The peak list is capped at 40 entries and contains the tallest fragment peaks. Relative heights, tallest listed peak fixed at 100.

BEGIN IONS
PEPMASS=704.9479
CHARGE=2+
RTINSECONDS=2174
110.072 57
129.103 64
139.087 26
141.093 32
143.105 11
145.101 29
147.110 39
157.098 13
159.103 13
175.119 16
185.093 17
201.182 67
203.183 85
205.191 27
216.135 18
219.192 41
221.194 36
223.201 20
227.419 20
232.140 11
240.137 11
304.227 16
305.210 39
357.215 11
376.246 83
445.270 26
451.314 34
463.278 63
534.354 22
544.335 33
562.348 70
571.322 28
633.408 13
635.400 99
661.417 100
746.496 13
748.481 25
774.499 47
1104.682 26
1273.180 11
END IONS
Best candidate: (itraq8)-ASVVLPSK(itraq8), firm, 99%
Modifications: an iTRAQ 8-plex tag on the N-terminus and an iTRAQ 8-plex tag on K8
Chemical formula: C50[13C]14H113N15[15N]2O17
Monoisotopic mass: 1407.8911 Da
Precursor mass error: -7.0 ppm
Explained intensity: 45%
Backbone bonds with an ion: 6 of 7
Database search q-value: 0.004
Observed mass: 1407.881 Da
Labelled peaks: 661.42 -> b4; 635.40 -> y3; 376.25 -> b1; 562.35 -> b3; 463.28 -> b2; 774.50 -> b5; 305.21 -> cleaved tag; 451.31 -> y1; 544.34 -> b3-H2O; 445.27 -> b2-H2O; 748.48 -> y4; 534.35 -> a3

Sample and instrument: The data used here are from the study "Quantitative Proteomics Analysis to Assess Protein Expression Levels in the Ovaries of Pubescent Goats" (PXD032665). Material from Capra hircus was analysed. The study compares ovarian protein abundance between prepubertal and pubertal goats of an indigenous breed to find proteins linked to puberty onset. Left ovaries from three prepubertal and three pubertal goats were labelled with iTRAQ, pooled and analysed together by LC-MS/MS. Digestion protease: trypsin. Instrument | Q Exactive HF.